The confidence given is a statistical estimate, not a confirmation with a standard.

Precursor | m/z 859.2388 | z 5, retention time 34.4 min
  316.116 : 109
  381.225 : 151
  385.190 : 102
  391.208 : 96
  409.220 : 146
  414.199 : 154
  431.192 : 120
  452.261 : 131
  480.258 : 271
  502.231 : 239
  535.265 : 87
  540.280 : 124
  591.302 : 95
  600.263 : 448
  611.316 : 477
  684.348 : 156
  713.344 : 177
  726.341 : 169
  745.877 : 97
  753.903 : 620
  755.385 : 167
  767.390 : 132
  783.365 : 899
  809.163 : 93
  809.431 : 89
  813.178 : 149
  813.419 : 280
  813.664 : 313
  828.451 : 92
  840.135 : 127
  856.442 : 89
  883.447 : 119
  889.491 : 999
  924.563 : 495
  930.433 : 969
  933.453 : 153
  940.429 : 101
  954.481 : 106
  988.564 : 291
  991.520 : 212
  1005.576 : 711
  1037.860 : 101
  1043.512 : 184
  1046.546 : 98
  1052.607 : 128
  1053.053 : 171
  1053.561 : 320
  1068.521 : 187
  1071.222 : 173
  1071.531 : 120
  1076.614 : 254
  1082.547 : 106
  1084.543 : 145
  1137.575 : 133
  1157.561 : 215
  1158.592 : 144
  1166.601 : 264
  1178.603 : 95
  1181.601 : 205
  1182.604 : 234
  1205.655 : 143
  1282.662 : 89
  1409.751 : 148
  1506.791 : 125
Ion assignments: 540.280 (y4) | 611.316 (y5 +A) | 726.341 (y6 +D) | 783.365 (y7 +G) | 930.433 (y8 +F) | 1043.512 (y9 +I) | 1157.561 (y10 +N) | 1037.860 (y27³⁺) | 409.220 (b4) | 480.258 (b5 +A) | 684.348 (b7 +GF) | 755.385 (b8 +A) | 883.447 (b9 +Q) | 954.481 (b10 +A) | 1082.547 (b11 +Q) | 1181.601 (b12 +V) | 591.302 (b12²⁺) | 991.520 (b28³⁺) | 391.208 (b4-H2O) | 381.225 (a4) | 452.261 (a5) | 502.231 (int. SLWD) | 1182.604 (b12 13C)
Putative peptide: LASHAGFAQAQVSLWDRVAVTGGIRQDHYNIFGDATTYR
Probability correct: 90%
Elemental formula: C191H287N57O57 | Calculated mass: 4291.1311 Da | Explained intensity: 39% | Observed mass: 4291.158 Da | Order not shown by the fragments: L1-H4, G6-F7, S13-H28, T36-R39

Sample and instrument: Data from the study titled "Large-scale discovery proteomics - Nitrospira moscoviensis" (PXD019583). The sample is from Nitrospira moscoviensis. The sample: strain: M-1; genome: NZ_CP011801.1; material: cells; medium: NOB mineral salts medium with nitrite; setting: membrane bioreactor, steady state; extract: membrane protein fraction (DDM solubilised). Digestion enzyme: trypsin. The spectra were recorded on Q Exactive.